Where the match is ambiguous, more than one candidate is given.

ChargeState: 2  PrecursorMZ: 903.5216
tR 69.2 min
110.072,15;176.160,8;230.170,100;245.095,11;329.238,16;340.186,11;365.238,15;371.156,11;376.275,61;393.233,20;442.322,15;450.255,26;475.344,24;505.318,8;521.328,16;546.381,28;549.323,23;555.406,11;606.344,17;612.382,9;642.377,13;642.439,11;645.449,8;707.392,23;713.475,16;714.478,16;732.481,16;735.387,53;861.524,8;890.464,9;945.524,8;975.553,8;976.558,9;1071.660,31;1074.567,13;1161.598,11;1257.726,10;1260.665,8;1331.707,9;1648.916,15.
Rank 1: [TMT6plex]-YGVGEPLESVAVK[TMT6plex]
P(correct): 99%
Not ruled out: none found
Modifications: a TMT 6/10/11-plex tag on the N-terminus and a TMT 6/10/11-plex tag on K13; Molecular formula: C77[13C]8H138N16[15N]2O24; Calculated monoisotopic mass: 1805.0340 Da; Precursor error: -3.0 ppm; Explained intensity: 73%; Taxon: Equus caballus; Neutral mass: 1805.029 Da
Fragment annotation: [(376.275, "y1"), (475.344, "y2"), (546.381, "y3"), (645.449, "y4"), (732.481, "y5"), (861.524, "y6"), (1071.660, "y8"), (1257.726, "y10"), (393.233, "b1"), (450.255, "b2"), (549.323, "b3"), (606.344, "b4"), (735.387, "b5"), (945.524, "b7"), (1074.567, "b8"), (1161.598, "b9"), (1260.665, "b10"), (1331.707, "b11"), (365.238, "a1"), (521.328, "a3"), (707.392, "a5"), (340.186, "int(EPL)"), (230.170, "intact tag")]

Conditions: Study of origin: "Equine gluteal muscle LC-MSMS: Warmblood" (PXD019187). Taxon: Equus caballus. Sample conditions: strain: Warmblood; material: gluteus medius muscle; mixed groups: myofibrillar myopathy and control horses in one TMT10 set; extract: RIPA buffer protein extract, tryptic peptides. Enzymatic digestion was performed using trypsin. Instrument: Q Exactive HF.